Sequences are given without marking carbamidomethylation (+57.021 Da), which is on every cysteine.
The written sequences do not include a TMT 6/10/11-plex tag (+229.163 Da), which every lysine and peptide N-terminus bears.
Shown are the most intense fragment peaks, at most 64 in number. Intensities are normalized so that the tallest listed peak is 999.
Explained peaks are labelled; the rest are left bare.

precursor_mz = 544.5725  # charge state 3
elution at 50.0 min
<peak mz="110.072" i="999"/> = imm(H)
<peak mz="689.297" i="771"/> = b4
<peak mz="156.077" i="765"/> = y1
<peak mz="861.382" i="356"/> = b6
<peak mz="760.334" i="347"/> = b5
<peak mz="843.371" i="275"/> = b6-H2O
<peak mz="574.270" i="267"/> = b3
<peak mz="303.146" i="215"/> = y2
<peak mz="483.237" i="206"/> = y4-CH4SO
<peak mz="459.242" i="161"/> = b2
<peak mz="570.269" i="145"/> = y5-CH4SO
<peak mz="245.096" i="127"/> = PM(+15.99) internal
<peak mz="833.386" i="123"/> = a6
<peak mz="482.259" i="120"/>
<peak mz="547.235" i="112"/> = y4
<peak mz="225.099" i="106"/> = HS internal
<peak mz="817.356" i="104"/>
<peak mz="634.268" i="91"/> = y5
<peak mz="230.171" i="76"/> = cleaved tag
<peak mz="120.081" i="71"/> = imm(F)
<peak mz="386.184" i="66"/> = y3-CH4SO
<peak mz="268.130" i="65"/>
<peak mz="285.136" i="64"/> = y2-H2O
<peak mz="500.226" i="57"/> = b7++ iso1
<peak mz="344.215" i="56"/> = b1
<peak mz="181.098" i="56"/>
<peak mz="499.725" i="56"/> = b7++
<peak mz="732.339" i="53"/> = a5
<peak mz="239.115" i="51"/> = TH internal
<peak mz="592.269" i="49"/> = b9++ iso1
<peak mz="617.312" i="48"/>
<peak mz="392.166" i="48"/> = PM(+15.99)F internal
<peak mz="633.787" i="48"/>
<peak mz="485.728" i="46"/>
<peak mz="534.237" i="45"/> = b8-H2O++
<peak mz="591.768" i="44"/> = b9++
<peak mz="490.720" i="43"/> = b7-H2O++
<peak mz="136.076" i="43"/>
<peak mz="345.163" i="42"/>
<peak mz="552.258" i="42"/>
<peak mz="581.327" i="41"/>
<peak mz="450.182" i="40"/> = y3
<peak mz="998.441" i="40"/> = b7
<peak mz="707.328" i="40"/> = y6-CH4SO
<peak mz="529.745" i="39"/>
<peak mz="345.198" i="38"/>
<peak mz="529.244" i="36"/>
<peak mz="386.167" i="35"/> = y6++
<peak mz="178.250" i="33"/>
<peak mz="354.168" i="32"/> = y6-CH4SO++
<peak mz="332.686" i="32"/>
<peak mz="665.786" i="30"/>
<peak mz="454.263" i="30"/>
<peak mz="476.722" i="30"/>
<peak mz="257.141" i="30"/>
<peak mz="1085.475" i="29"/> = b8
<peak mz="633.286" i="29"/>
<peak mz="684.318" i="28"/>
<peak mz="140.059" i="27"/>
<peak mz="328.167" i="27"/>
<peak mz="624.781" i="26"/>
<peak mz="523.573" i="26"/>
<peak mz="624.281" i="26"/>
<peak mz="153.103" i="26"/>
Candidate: NDDDATHSPM(+15.99)FH
Match confidence: 99%
PTMs: oxidation on M10
Theoretical neutral mass: 1630.6885 Da
Precursor mass error: +4.4 ppm
Cleavages seen: 11 of 11
From protein: Phenylalanine--tRNA ligase alpha subunit (pheS, B8G0L8)
Residues: 199-210
Cleavage: one end was not made by the enzyme
Stretches of unproven order: none

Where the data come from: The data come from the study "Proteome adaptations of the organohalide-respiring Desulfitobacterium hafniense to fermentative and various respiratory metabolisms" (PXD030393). Sampled organism(s): Desulfitobacterium hafniense DCB-2. Sample conditions: strain: DCB-2; material: cells; extract: OFF-Gel peptide fraction; fraction: 01. Protein cleavage by trypsin. Tandem mass spectra were obtained on Orbitrap Fusion Lumos by means of HCD fragmentation.